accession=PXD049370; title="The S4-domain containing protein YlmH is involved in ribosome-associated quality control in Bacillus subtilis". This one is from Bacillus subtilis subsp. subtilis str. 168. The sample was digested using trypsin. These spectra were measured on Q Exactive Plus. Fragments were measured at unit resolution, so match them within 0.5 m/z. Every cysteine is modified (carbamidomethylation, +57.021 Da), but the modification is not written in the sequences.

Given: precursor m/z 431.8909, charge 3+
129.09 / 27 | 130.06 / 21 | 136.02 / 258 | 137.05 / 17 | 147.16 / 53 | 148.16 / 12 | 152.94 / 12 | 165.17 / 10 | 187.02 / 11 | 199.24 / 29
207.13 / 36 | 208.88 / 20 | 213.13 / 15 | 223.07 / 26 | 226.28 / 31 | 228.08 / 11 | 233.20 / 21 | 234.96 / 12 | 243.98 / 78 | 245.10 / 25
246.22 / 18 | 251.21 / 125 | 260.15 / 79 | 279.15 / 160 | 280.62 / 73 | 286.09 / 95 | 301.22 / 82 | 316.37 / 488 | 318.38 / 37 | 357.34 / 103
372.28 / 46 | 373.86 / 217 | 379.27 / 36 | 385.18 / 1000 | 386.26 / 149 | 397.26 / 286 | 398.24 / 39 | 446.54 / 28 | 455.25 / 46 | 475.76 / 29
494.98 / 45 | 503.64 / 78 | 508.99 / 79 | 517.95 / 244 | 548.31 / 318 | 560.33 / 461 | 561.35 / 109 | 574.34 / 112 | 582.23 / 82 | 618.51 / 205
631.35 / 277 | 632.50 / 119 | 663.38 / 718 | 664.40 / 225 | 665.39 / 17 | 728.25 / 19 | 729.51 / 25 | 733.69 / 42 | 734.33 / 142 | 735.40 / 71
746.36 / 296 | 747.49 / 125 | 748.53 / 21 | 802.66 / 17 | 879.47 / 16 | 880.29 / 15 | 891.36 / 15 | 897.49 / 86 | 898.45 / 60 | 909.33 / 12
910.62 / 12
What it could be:
1) REVYDAYHIK	0.99
Formula: C59H88N16O17; Theoretical neutral mass: 1292.6513 Da; Mass error: -0.4 ppm; Bond coverage: 8 of 9; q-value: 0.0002; Source protein: Ribosomal RNA small subunit methyltransferase I (rsmI, P37544); Organism: Bacillus subtilis; Neutral mass: 1292.651 Da
Explained peaks: 136.02 is immonium Y | 147.16 is y1+ | 199.24 is y3++ | 260.15 is y2+ | 280.62 is y4++ | 286.09 is b2+ | 316.37 is y5++ | 373.86 is y6++ | 379.27 is y3-H2O+ | 385.18 is b3+ | 386.26 is b3+ 13C | 397.26 is y3+ | 398.24 is y3+ 13C | 455.25 is y7++ | 517.95 is b8++ | 548.31 is b4+ | 560.33 is y4+ | 561.35 is y4+ 13C | 574.34 is b9++ | 631.35 is y5+ | 632.50 is y5+ 13C | 663.38 is b5+ | 664.40 is b5+ 13C | 734.33 is b6+ | 735.40 is b6+ 13C | 746.36 is y6+ | 747.49 is y6+ 13C | 897.49 is b7+ | 898.45 is b7+ 13C